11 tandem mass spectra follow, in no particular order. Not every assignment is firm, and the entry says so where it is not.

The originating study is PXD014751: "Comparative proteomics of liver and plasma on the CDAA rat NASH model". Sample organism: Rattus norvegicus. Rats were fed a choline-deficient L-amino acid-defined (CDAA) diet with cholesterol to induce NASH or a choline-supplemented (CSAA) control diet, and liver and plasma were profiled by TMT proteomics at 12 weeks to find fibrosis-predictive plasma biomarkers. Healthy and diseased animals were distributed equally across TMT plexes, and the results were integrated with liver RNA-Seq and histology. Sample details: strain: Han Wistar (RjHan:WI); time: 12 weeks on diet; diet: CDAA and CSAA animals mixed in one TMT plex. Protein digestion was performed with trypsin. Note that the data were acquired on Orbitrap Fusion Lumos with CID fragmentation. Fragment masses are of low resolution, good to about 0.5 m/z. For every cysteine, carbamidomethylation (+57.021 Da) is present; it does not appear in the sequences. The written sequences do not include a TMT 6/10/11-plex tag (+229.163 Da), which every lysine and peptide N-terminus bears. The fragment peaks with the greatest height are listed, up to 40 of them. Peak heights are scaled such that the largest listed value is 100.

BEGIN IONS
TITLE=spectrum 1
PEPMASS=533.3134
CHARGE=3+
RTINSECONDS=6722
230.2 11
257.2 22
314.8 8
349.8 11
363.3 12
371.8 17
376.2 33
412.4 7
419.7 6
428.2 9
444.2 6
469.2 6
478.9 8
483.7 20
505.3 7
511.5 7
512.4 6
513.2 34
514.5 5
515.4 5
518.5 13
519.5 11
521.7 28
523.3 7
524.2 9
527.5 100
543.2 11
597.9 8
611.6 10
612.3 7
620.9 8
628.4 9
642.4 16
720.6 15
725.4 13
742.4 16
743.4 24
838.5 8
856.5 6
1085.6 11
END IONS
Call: DVVVTINDHK
Reliability: secure, 99%
Precursor neutral mass: 1596.918 Da
Assignments:
- y1, 376.2
- y2, 513.2
- y2^2, 257.2
- y3, 628.4
- y3^2, 314.8
- y4, 742.4
- y4^2, 371.8
- y5^2, 428.2
- y6^2, 478.9
- b2, 444.2
- b4, 642.4
- b5, 743.4
- b6, 856.5
- b8, 1085.6
- b9^2, 611.6
- y4-NH3, 725.4
- b5-H2O^2, 363.3
- b3 or b8^2, 543.2
- precursor-H2O^3, 527.5

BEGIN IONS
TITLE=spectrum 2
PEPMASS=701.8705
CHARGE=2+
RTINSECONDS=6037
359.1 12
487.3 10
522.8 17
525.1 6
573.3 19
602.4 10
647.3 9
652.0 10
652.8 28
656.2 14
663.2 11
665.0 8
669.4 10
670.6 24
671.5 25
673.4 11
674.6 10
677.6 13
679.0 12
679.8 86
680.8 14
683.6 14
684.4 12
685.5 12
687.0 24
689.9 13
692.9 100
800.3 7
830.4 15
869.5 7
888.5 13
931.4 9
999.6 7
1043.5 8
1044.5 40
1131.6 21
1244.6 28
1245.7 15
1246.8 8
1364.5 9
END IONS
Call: EGVGEETLSPR
Reliability: secure, 99%
Protein: Cingulin-like 1 (Cgnl1, A0ABK0LKA5) | Precursor neutral mass: 1401.726 Da
Assignments:
- y5, 573.3
- y8, 888.5
- y10, 1044.5
- y10^2, 522.8
- b6, 830.4
- b7, 931.4
- b9, 1131.6
- a3, 487.3
- y3 or b1, 359.1
- precursor-H2O^2, 692.9

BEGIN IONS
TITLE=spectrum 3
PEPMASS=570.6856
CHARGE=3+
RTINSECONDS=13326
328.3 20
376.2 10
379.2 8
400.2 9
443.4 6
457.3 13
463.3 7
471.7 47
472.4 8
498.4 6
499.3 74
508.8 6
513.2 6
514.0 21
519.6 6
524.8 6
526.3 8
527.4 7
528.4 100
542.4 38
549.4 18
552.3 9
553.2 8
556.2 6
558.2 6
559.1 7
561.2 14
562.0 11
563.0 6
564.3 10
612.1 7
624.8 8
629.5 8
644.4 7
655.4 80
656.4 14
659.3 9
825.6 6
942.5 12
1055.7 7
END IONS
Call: LSTLLQGLPAAIQR
Reliability: probable, 90%
Precursor neutral mass: 1709.035 Da
Assignments:
- y5, 558.2
- y6, 655.4
- y6^2, 328.3
- y8, 825.6
- b4, 644.4
- b7, 942.5
- b7^2, 471.7
- b8, 1055.7
- b8^2, 528.4
- y6 13C, 656.4

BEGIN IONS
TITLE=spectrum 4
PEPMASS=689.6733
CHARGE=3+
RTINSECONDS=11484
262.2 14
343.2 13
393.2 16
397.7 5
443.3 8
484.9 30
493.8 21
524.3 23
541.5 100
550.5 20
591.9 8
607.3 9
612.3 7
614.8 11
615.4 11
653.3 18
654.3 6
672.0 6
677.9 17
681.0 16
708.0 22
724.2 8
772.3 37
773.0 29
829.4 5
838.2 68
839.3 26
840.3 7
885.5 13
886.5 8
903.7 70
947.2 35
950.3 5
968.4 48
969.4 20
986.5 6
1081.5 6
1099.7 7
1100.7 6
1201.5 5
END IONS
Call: IPTACITIEDAEMMSR
Reliability: secure, 99%
Precursor neutral mass: 2065.998 Da
Assignments:
- y2, 262.2
- y3, 393.2
- y4, 524.3
- y5, 653.3
- y6, 724.2
- y8, 968.4
- y8^2, 484.9
- y9, 1081.5
- y10^2, 591.9
- b1, 343.2
- b4, 612.3
- b6, 885.5
- b6^2, 443.3
- b7, 986.5
- b7^2, 493.8
- b8, 1099.7
- b8^2, 550.5
- b9^2, 614.8
- b11^2, 708.0
- b13^2, 838.2
- b14^2, 903.7
- b15^2, 947.2
- y8-H2O, 950.3
- b5 or b12^2, 772.3
- y5 13C, 654.3
- b6 13C, 886.5
- y8 13C, 969.4
- b8 13C, 1100.7

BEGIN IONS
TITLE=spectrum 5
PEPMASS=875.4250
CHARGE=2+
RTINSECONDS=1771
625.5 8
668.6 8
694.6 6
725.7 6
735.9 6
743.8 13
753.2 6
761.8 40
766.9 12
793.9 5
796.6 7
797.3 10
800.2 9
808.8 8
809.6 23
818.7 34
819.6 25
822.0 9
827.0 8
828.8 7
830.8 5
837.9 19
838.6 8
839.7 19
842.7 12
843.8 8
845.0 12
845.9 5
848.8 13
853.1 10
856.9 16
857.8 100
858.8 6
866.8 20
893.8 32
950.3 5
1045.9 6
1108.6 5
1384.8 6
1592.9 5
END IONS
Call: HEESQQASTHNPR
Reliability: uncertain, 60%
Not ruled out: something else [uncertain, 40%]
Precursor neutral mass: 1748.835 Da
Assignments:
- b3, 625.5
- b6-H2O, 950.3

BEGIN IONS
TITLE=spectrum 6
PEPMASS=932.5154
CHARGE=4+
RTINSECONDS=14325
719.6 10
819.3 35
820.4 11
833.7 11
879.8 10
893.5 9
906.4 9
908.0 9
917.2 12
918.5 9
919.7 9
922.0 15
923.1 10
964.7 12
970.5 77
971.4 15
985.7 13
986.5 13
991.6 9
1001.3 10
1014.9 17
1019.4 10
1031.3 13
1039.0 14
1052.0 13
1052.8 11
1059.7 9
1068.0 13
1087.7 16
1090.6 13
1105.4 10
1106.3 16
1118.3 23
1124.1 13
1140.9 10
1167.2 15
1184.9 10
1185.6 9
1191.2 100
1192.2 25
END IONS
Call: ETLMDLGTKAFAMTNQILVERSVTGWK
Reliability: secure, 99%
Protein: Carbamoyl-phosphate synthase [ammonia], mitochondrial (Cps1, P07756) | Precursor neutral mass: 3726.032 Da
Assignments:
- y6, 906.4
- b8, 1090.6
- b16^2, 1106.3
- y5 or b5, 819.3
- y13^2 or y19^3, 879.8
- y22^3 or b22^3, 970.5

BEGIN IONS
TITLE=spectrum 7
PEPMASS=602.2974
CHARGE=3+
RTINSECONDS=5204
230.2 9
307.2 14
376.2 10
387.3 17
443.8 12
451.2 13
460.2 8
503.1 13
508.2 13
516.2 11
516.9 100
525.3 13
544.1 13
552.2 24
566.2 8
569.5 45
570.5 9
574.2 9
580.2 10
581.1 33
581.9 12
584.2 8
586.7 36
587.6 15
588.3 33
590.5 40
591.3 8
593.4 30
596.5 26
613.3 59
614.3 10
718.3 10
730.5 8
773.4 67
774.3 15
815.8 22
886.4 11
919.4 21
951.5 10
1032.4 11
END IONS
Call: DGTSQSNICPQNVR
Reliability: secure, 99%
Protein: Carboxylic ester hydrolase (Ces2g, A6IYL4) | Precursor neutral mass: 1803.870 Da
Assignments:
- y4, 516.2
- y5, 613.3
- y5^2, 307.2
- y6, 773.4
- y6^2, 387.3
- y7, 886.4
- y7^2, 443.8
- b3, 503.1
- b5, 718.3
- b7, 919.4
- b7^2, 460.2
- b8, 1032.4
- b8^2, 516.9
- b13^2, 815.8
- b7-H2O^2, 451.2
- y5 13C, 614.3
- y6 13C, 774.3

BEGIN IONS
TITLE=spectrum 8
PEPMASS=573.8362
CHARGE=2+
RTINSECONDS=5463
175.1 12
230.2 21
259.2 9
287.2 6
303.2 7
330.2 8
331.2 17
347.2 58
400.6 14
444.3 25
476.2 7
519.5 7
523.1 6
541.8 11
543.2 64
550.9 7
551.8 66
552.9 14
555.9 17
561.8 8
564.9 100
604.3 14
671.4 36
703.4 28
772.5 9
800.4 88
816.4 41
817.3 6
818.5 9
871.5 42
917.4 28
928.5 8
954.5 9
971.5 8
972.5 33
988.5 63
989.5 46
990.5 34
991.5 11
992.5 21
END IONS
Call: TIVQEATR
Reliability: secure, 99%
Precursor neutral mass: 1145.658 Da
Assignments:
- y1, 175.1
- y3, 347.2
- y4, 476.2
- y5, 604.3
- y6, 703.4
- y7, 816.4
- b1, 331.2
- b2, 444.3
- b3, 543.2
- b4, 671.4
- b5, 800.4
- b6, 871.5
- b7, 972.5
- y2-NH3, 259.2
- y3-NH3, 330.2
- b7-H2O, 954.5
- a1, 303.2
- a5, 772.5
- precursor-H2O^2, 564.9
- y7 13C, 817.3

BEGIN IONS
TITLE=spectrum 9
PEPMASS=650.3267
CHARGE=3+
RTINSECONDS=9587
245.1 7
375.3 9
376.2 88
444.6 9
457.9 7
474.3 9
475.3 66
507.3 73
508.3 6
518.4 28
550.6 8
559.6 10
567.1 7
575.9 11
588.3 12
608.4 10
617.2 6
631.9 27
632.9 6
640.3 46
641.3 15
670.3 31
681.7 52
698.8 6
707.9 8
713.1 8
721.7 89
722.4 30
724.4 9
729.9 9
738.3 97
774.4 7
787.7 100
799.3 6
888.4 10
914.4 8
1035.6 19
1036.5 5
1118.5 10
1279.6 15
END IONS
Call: LTDSQNFDEYMK
Reliability: secure, 99%
Protein: Fatty acid-binding protein, brain (Fabp7, P55051) | Precursor neutral mass: 1947.958 Da
Assignments:
- y1, 376.2
- y2, 507.3
- y3, 670.3
- y4, 799.3
- y5, 914.4
- y5^2, 457.9
- y7^2, 588.3
- b5, 774.4
- b6, 888.4
- b6^2, 444.6
- b7, 1035.6
- b7^2, 518.4
- b8^2, 575.9
- b9, 1279.6
- b9^2, 640.3
- b10^2, 721.7
- b11^2, 787.7
- b10-H2O^2, 713.1
- y2 13C, 508.3
- b7 13C, 1036.5

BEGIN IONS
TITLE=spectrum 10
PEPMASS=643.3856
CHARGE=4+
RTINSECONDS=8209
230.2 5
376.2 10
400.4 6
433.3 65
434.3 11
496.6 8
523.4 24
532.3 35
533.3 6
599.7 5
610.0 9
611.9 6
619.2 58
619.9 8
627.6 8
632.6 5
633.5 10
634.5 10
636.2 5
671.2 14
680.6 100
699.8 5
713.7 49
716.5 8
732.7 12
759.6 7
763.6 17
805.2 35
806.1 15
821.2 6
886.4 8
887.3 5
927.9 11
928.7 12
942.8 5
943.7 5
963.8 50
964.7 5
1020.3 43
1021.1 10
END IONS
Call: KVLMDGVRPSSPEALVGK
Reliability: secure, 99%
Protein: Complement C3 (C3, P01026) | Precursor neutral mass: 2569.513 Da
Assignments:
- y1, 376.2
- y2, 433.3
- y3, 532.3
- y5, 716.5
- y13^2, 763.6
- y14^2, 821.2
- y15^2, 886.4
- b3^2, 400.4
- b5^2, 523.4
- b13^2, 927.9
- b13^3, 619.2
- b14^2, 963.8
- b15^2, 1020.3
- b15^3, 680.6
- b16^3, 713.7
- b17^3, 732.7
- y2 13C, 434.3
- y3 13C, 533.3

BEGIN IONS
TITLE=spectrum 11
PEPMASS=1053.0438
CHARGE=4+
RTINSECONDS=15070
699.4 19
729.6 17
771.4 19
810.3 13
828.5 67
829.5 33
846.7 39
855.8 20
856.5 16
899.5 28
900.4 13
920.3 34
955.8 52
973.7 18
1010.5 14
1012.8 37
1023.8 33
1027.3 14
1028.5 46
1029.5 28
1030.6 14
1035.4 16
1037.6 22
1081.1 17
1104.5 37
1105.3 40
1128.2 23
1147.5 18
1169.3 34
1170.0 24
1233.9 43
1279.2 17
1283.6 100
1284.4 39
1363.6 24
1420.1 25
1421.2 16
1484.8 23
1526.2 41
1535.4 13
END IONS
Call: AKLDNNTELSFFANALEEVCIETIEAGFM[Oxidation]TK
Reliability: secure, 99%
Protein: Isocitrate dehydrogenase [NADP] cytoplasmic (Idh1, P41562) | Precursor neutral mass: 4208.146 Da
Assignments:
- y4, 771.4
- y5, 828.5
- y6, 899.5
- y7, 1028.5
- y11, 1484.8
- b9^2, 729.6
- b11^2, 846.7
- b12^2, 920.3
- b13^2, 955.8
- b14^2, 1012.8
- b16^2, 1104.5
- b17^2, 1169.3
- b18^2, 1233.9
- b19^2, 1283.6
- b20^2, 1363.6
- b21^2, 1420.1
- y7-H2O, 1010.5
- y5 13C, 829.5
- y6 13C, 900.4
- y7 13C, 1029.5